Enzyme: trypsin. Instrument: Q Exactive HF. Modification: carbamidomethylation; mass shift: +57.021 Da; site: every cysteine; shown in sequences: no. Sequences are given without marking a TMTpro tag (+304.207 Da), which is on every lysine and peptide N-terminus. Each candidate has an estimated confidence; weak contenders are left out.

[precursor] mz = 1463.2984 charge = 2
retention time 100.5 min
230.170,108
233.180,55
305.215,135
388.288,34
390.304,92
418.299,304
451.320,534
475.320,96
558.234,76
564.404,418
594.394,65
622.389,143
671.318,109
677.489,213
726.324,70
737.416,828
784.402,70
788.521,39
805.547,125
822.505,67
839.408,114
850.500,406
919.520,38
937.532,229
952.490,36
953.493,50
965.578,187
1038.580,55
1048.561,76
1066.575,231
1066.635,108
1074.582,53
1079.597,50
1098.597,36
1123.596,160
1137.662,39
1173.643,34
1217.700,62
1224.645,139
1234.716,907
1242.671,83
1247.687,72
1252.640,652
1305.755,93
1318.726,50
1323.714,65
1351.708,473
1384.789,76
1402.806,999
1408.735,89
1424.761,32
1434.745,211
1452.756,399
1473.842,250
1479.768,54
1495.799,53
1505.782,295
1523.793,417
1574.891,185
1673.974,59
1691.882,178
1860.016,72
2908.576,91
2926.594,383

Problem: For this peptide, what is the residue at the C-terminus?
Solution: K, lysine.

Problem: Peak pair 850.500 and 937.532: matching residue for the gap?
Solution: The separation is 87.032, consistent with serine (S) at residue mass 87.032.

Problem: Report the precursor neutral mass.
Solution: The expression (m/z − 1.00728) × 2 evaluates to 2924.582 Da.

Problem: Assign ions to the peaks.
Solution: y1+ +K 451.320, y2+ +L 564.404, y3+ +I 677.489, y4+ +Q 805.547, y5+ +C 965.578, y6+ +T 1066.635, y7+ +A 1137.662, y8+ +P 1234.716, y9+ +A 1305.755, y10+ +P 1402.806, y11+ +A 1473.842, y12+ +T 1574.891, y13+ +V 1673.974, y15+ +GE 1860.016, b1+ +L 418.299, b2+ +G 475.320, b3+ +F 622.389, b4+ +D 737.416, b5+ +I 850.500, b6+ +S 937.532, b7+ +E 1066.575, b8+ +G 1123.596, b9+ +E 1252.640, b10+ +V 1351.708, b11+ +T 1452.756, b12+ +A 1523.793, b14+ +PA 1691.882, y4-NH3+ 788.521, y8-NH3+ 1217.700, y10-H2O+ 1384.789, b6-H2O+ 919.520, b7-H2O+ 1048.561, b11-H2O+ 1434.745, b12-H2O+ 1505.782, a1+ 390.304, a3+ 594.394, a5+ 822.505, a7+ 1038.580, a9+ 1224.645, a10+ 1323.714, a11+ 1424.761, a12+ 1495.799, internal PATCQ 558.234, internal PATCQI 671.318, cleaved tag 305.215

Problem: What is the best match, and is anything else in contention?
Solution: LGFDISEGEVTAPAPATCQILK
Confidence in the match: secure

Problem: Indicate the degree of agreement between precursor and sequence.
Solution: m/z calculated: 1463.2980. Resulting error: +0.3 ppm.

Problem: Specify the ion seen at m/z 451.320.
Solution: You are looking at y1+ at m/z 451.320, which corresponds to the last residue (K), charge 1+.

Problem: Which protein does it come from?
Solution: Phospholysine phosphohistidine inorganic pyrophosphate phosphatase (Lhpp, Q5I0D5), residues 71 to 92 (other genes whose proteins hold it: 1).